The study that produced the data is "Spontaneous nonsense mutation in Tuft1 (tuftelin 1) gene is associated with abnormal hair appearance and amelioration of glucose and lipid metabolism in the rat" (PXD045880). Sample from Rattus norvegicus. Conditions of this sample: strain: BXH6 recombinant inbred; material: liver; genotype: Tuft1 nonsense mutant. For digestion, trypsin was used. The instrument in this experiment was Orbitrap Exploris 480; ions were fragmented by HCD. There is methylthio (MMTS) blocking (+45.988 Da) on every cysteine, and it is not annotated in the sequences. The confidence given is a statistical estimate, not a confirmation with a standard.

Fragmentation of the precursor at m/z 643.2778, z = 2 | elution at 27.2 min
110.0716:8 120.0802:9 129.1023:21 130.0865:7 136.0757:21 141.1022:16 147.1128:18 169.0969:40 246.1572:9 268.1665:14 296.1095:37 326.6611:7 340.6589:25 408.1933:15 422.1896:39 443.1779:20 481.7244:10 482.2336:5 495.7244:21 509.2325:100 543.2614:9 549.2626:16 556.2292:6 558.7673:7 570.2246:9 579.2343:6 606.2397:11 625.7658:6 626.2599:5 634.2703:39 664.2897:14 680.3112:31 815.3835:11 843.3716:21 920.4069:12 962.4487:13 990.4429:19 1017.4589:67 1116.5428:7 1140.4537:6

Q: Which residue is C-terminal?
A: Lysine, symbol K.

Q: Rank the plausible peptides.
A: QREEHYFCK
Assignment confidence: secure, 99%

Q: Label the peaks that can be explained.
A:
147.1128 y1 +K
296.1095 y2 +C
443.1779 y3 +F
606.2397 y4 +Y
680.3112 b5
340.6589 b5^2+
843.3716 b6 +Y
422.1896 b6^2+
990.4429 b7 +F
495.7244 b7^2+
570.2246 b8^2+ +C
129.1023 y1-H2O
130.0865 y1-NH3
1140.4537 y8-NH3
815.3835 a6
962.4487 a7
634.2703 prec-H2O^2+
110.0716 imm. H
120.0802 imm. F
136.0757 imm. Y

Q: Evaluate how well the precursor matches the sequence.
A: Error in ppm: +2.4 (calculated m/z 643.2763).